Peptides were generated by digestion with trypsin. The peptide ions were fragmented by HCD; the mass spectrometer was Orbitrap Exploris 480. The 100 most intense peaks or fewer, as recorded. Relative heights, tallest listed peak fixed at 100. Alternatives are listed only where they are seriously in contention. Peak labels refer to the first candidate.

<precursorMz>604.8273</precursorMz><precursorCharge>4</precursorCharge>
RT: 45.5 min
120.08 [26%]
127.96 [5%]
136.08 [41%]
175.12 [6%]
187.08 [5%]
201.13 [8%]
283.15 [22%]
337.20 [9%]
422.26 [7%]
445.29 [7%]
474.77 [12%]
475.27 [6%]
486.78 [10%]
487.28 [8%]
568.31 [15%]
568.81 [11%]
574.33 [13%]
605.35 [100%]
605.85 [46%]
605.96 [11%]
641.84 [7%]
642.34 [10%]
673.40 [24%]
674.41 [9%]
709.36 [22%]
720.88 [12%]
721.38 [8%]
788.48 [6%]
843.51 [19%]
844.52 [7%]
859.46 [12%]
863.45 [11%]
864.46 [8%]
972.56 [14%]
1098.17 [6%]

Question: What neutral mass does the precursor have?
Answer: 2415.280 Da [(m/z − 1.00728) × 4].

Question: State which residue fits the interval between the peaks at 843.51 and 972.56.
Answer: Subtraction gives 129.05, which matches the residue mass of glutamate (E) (129.04).

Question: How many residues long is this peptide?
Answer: The peptide has 21 residues.

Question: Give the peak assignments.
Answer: [(175.12, "y1 +R"), (445.29, "y4 +AAK"), (574.33, "y5 +E"), (673.40, "y6 +V"), (337.20, "y6^2"), (843.51, "y8 +GI"), (422.26, "y8^2"), (972.56, "y9 +E"), (486.78, "y9^2"), (568.31, "y10^2 +Y"), (641.84, "y11^2 +F"), (720.88, "y13^2 +SA"), (709.36, "b5"), (863.45, "b7 +PG"), (283.15, "a2"), (201.13, "int(LS)"), (120.08, "immonium F"), (136.08, "immonium Y"), (487.28, "y9^2 iso1"), (568.81, "y10^2 iso1"), (642.34, "y11^2 iso1"), (674.41, "y6 iso1"), (864.46, "b7 iso1")]

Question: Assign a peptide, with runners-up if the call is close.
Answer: YFERLPGLSAFYEGIVEAAKR, 0.99

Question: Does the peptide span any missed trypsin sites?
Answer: 2 (after R4 and K20).

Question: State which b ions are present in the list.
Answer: b5 and b7.

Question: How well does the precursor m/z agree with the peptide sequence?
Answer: Using the theoretical m/z of 604.8219, one obtains an error of +8.9 ppm.